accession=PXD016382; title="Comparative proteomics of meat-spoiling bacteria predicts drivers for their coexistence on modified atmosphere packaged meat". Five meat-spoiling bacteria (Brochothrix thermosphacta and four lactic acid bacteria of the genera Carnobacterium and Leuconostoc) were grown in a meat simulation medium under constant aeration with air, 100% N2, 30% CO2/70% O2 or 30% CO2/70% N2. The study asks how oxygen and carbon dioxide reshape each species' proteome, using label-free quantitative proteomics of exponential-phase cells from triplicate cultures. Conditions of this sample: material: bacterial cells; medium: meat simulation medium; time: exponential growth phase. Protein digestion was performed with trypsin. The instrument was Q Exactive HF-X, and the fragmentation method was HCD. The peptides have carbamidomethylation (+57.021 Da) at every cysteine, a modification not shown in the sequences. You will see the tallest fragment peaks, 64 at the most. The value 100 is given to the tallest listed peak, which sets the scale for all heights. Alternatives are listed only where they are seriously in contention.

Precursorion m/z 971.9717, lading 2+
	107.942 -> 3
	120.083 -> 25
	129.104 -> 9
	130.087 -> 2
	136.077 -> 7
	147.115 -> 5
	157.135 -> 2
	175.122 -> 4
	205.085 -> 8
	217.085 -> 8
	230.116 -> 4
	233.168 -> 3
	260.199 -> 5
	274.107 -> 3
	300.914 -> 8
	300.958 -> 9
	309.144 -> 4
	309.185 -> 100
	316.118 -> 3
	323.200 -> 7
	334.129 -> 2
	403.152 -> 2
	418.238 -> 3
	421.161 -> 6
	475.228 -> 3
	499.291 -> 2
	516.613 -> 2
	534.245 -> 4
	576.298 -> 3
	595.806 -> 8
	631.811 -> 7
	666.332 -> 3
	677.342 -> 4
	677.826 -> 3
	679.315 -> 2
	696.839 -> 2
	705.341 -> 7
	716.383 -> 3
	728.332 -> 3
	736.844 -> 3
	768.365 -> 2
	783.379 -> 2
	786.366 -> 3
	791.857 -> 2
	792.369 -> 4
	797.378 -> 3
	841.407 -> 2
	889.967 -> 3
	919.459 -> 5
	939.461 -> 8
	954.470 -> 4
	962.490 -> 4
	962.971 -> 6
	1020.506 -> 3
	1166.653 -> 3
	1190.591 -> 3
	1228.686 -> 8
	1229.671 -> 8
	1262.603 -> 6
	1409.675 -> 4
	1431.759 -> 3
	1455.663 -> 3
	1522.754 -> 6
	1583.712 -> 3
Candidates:
1. KIAADEQYTNQFLSEGE | 99%
Mods: none | Molecular formula: C84H127N21O32 | Precursor mass error: +17.1 ppm | Cleavages seen: 8 of 16 | Protein: ABC transporter substrate-binding protein (CKN69_05210, A0A7Z8G5T9) | Protein positions: 318-334 | Residues whose order the peaks leave open: K1-D5, E6-Y8, N10-Q11, G16-E17
Fragment annotation: [(120.083, "immonium F"), (136.077, "immonium Y"), (205.085, "y2"), (274.107, "int. SEG"), (316.118, "y3-H2O"), (334.129, "y3"), (403.152, "y4-H2O"), (421.161, "y4"), (499.291, "b5"), (534.245, "y5"), (631.811, "b11^2"), (696.839, "b12-NH3^2"), (705.341, "b12^2"), (919.459, "b8"), (962.971, "precursor-H2O^2"), (1020.506, "b9"), (1262.603, "b11"), (1409.675, "b12"), (1522.754, "b13")]